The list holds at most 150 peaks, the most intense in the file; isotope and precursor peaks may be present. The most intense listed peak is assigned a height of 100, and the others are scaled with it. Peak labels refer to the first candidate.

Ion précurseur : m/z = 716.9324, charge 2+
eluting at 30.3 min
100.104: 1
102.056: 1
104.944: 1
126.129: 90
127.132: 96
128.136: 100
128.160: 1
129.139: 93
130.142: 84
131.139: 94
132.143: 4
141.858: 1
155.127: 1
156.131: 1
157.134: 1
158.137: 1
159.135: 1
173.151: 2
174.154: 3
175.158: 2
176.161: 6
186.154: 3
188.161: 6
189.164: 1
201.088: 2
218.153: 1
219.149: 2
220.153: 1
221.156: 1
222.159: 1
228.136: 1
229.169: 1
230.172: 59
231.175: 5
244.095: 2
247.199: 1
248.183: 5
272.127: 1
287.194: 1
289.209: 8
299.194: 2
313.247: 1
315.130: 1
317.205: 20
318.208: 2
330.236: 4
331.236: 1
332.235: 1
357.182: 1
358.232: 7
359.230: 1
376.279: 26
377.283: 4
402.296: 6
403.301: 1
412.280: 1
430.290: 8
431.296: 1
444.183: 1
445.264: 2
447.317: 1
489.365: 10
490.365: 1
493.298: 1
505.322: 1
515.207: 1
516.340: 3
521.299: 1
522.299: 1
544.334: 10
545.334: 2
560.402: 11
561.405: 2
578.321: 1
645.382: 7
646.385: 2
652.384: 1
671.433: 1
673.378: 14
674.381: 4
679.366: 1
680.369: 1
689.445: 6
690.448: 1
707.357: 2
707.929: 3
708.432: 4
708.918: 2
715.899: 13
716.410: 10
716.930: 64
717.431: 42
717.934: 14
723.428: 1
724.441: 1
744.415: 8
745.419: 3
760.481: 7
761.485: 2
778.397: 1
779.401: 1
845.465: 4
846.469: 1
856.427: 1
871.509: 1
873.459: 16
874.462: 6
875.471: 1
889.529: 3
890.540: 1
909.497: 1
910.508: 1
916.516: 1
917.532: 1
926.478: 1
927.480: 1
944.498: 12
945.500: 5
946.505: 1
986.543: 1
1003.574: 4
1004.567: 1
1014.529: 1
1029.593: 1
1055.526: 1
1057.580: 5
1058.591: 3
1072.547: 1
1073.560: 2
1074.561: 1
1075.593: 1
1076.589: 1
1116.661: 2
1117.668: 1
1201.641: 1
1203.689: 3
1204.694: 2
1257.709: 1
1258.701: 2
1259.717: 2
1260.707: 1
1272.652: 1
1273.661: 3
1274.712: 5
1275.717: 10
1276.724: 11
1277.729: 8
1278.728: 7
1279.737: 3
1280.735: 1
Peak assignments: 376.279 = y1, 489.365 = y2, 560.402 = y3, 689.445 = y4, 760.481 = y5, 889.529 = y6, 445.264 = y6(2+), 1003.574 = y7, 1116.661 = y8, 317.205 = b1, 430.290 = b2, 544.334 = b3, 673.378 = b4, 744.415 = b5, 873.459 = b6, 944.498 = b7, 1057.580 = b8, 671.433 = y4-H2O, 871.509 = y6-H2O, 986.543 = y7-NH3, 412.280 = b2-H2O, 856.427 = b6-NH3, 926.478 = b7-H2O, 289.209 = a1, 402.296 = a2, 516.340 = a3, 645.382 = a4, 845.465 = a6, 1029.593 = a8, 707.929 = prec-H2O(2+), 716.930 = prec(2+), 201.088 = internal-EA, 228.136 = internal-LN, 244.095 = internal-NE, 272.127 = internal-AEA, 315.130 = internal-NEA, 357.182 = internal-LNE, 102.056 = immonium E, 230.172 = intact tag, 126.129 = tag reporter, 127.132 = tag reporter, 128.136 = tag reporter, 129.139 = tag reporter, 130.142 = tag reporter, 131.139 = tag reporter, 132.143 = tag reporter 13C, 231.175 = intact tag 13C, 318.208 = b1 13C, 377.283 = y1 13C, 403.301 = a2 13C, 431.296 = b2 13C, 490.365 = y2 13C, 545.334 = b3 13C, 561.405 = y3 13C, 646.385 = a4 13C, 674.381 = b4 13C, 690.448 = y4 13C, 708.432 = prec-H2O(2+) 13C, 717.431 = prec(2+) 13C, 717.934 = prec(2+) 13C2, 745.419 = b5 13C, 761.485 = y5 13C, 846.469 = a6 13C, 874.462 = b6 13C, 875.471 = b6 13C2, 890.540 = y6 13C, 927.480 = b7-H2O 13C, 945.500 = b7 13C, 946.505 = b7 13C2, 1058.591 = b8 13C, 1117.668 = y8 13C
Rank 1: [TMT6plex]-SLNEAEAIK[TMT6plex]
Reliability: 99%
Mods: a TMT 6/10/11-plex tag on the N-terminus and a TMT 6/10/11-plex tag on K9 | Theoretical neutral mass: 1431.8339 Da | Mass error: +11.4 ppm | Intensity explained: 85% | Cleavages seen: 8 of 8 | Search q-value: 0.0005
Apparently also in the isolation window: [TMT6plex]-QYGEAFEK[TMT6plex]/2 at m/z 715.40, with 505.322 = y2, 521.299 = b2, 578.321 = b3, 707.357 = b4, 723.428 = y4, 778.397 = b5, 909.497 = y6

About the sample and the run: A single TMT-labelled proteomics run of an Erwinia sample, apparently testing acquisition settings (Top10 HCD, isolation width 2, stepped collision energy 45, 60 min gradient). Enzymatic digestion was performed using trypsin. Fragmented by HCD.